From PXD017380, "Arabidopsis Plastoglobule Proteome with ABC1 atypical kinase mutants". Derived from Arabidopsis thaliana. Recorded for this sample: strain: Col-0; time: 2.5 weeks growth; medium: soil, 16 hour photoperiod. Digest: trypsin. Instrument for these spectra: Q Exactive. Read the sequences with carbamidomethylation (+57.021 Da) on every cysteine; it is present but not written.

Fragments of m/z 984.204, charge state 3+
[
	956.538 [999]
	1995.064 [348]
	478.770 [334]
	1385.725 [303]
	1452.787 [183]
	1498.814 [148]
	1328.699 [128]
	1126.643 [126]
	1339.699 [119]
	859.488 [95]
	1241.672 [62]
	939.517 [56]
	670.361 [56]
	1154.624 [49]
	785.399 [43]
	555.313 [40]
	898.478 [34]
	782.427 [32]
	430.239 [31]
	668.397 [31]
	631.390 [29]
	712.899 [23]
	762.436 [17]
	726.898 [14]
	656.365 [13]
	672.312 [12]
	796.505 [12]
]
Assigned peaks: 631.390 = y6+, 762.436 = y7+ +M, 859.488 = y8+ +P, 430.239 = y8++, 956.538 = y9+ +P, 478.770 = y9++, 1126.643 = y11+ +GI, 1241.672 = y12+ +D, 1328.699 = y13+ +S, 1385.725 = y14+ +G, 1498.814 = y15+ +L, 555.313 = b6+, 668.397 = b7+ +I, 796.505 = b8+ +K, 1154.624 = b11+ +GWD, 1339.699 = b13+ +QG, 670.361 = b13++, 1452.787 = b14+ +I, 726.898 = b14++, 1995.064 = b20+, 939.517 = y9-NH3+
Best candidate: IGVGEVIKGWDQGILGSDGIPPMLTGGKR, secure
Modifications: none | Formula: C131H216N36O39S | Explained intensity: 95% | Bond coverage: 14 of 28 | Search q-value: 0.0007 | Order taken from the database: I1-V6, G9-D11, Q12-G13, G19-I20, L24-R29